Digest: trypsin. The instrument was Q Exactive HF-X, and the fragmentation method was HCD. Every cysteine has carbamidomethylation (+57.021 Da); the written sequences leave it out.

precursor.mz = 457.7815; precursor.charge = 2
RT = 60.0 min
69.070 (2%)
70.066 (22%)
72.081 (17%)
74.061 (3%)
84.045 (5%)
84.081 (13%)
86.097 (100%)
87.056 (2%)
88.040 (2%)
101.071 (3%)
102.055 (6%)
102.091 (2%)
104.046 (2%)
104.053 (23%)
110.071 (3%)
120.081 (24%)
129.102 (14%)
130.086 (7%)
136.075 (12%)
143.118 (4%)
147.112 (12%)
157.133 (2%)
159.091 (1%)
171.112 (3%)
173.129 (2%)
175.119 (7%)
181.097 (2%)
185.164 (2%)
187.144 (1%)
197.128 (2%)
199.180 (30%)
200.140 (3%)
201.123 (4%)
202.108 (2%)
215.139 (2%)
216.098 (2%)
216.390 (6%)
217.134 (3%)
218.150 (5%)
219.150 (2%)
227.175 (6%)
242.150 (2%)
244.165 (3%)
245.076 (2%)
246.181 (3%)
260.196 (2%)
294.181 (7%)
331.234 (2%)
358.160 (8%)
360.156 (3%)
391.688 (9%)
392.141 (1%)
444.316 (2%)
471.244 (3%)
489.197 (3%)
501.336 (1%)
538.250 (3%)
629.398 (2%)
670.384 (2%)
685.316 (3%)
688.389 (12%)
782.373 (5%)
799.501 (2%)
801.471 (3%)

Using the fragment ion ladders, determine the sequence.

Precursor record: m/z 457.7815 | charge 2+ | neutral mass 913.548 Da.

The y series goes from the C-terminus, and its starting value is water plus a proton (19.018):
y1 147.112: +128.094 = K
y2 218.150: +71.038 = A
y3 331.234: +113.084 = L/I
y4 444.316: +113.082 = L/I
y6 688.389: +244.073 = a gap (could be D + E, or M(+15.99) + P, in either order)
y7 801.471: +113.082 = L/I
What remains between the final y ion and the whole peptide (MH+)? 113.08 = L/I

From a start of one proton (1.007), the b ions read from the N-terminal end:
b2 227.175: +226.168 = possibly L/I + L/I
b4 471.244: +244.069 = a gap (could be D + E, or M(+15.99) + P, in either order)

So far the sequence reads LL<244.069>LLAK, with masses in place of the unread parts. Read L as L or I.

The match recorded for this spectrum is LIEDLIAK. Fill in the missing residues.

244.069: ED, 244.070 by calculation
The peptide's calculated mass is 913.548 Da.

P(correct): 99%
Ion assignments: 84.045 -> immonium E-H2O, 84.081 -> immonium K-NH3, 86.097 -> immonium L/I, 88.040 -> immonium D, 102.055 -> immonium E, 129.102 -> y1-H2O, 130.086 -> y1-NH3, 147.112 -> y1, 199.180 -> a2, 200.140 -> y2-H2O, 201.123 -> y2-NH3, 218.150 -> y2, 227.175 -> b2, 245.076 -> int ED, 331.234 -> y3, 358.160 -> int IED, 444.316 -> y4, 471.244 -> b4, 670.384 -> y6-H2O, 688.389 -> y6, 801.471 -> y7